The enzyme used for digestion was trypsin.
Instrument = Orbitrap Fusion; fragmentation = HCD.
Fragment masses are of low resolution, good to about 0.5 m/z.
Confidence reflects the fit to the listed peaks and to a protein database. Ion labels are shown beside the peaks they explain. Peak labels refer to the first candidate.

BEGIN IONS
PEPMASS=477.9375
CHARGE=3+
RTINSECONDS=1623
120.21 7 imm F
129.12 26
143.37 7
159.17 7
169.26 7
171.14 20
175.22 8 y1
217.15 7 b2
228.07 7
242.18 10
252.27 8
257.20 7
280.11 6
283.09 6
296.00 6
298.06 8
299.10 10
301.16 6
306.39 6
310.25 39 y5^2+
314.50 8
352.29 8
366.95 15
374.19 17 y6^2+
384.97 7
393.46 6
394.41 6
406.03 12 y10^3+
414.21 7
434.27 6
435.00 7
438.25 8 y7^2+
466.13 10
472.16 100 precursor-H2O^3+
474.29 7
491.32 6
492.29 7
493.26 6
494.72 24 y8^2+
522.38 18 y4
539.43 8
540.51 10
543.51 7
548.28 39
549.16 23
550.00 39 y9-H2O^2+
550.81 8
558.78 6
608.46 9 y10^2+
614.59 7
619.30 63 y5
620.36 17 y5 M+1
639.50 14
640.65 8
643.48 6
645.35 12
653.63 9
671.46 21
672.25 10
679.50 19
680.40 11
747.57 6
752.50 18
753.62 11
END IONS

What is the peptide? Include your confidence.
ESVQLKKPEAFR
Confidence: confident, 99%

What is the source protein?
Xanthine dehydrogenase family protein molybdopterin-binding subunit (KEC54_26000, A0AAX3WDQ1), residues 210 to 221; it is shared, with other genes numbering 2.

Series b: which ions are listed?
b2.

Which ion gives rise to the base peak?
m/z 472.16 corresponds to precursor-H2O^3+, i.e. the whole peptide after loss of water.

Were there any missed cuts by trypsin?
Number missed: 1, directly after K6.